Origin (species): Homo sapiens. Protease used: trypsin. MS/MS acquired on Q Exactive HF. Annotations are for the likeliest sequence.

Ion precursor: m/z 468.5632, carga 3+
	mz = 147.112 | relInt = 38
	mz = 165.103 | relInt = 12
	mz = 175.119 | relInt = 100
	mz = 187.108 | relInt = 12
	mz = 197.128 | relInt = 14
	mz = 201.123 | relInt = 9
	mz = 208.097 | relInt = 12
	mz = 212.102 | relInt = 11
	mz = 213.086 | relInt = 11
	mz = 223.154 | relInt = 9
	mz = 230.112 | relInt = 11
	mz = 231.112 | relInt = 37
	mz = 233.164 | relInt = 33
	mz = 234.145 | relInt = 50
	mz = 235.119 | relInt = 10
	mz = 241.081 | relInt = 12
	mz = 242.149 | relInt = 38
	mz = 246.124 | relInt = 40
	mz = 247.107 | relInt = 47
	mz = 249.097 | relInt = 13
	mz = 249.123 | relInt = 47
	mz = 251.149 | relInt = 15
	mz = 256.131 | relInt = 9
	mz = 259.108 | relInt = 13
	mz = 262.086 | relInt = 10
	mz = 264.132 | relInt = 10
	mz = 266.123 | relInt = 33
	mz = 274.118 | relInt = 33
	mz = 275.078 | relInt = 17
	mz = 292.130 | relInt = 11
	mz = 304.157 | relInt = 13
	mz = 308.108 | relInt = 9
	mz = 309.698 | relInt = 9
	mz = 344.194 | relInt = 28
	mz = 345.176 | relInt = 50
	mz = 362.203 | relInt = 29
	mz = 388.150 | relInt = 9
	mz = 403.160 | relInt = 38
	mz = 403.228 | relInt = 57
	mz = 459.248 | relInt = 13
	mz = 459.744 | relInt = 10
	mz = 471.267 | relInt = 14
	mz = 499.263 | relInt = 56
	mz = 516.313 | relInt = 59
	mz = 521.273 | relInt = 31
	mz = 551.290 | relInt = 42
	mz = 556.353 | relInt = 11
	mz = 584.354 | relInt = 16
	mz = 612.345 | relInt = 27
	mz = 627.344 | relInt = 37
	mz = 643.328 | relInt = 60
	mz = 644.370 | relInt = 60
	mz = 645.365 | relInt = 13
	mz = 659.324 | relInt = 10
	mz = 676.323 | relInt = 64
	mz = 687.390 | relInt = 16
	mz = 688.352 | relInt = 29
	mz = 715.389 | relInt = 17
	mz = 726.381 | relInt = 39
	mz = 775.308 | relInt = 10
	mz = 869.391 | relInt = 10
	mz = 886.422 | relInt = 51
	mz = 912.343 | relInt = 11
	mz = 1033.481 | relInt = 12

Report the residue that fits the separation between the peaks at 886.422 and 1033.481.
The separation is 147.059, consistent with phenylalanine (F) at residue mass 147.068.

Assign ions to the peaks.
* 147.112 = y1 +K
* 234.145 = y2 +S
* 362.203 = y3 +Q
* 499.263 = y4 +H
* 612.345 = y5 +L
* 726.381 = y6 +N
* 886.422 = y7 +C(cam)
* 1033.481 = y8 +F
* 242.149 = b2 +IQ
* 344.194 = y3-H2O
* 345.176 = y3-NH3
* 869.391 = y7-NH3
* 775.308 = b6-NH3

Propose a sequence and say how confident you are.
IQEFC(cam)NLHQSK, probability 99%

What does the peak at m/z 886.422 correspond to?
mz=886.422; ion=y7; description=the last 7 residues (CNLHQSK), charge 1+

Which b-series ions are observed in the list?
b2.

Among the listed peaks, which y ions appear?
y1, y2, y3, y4, y5, y6, y7 and y8.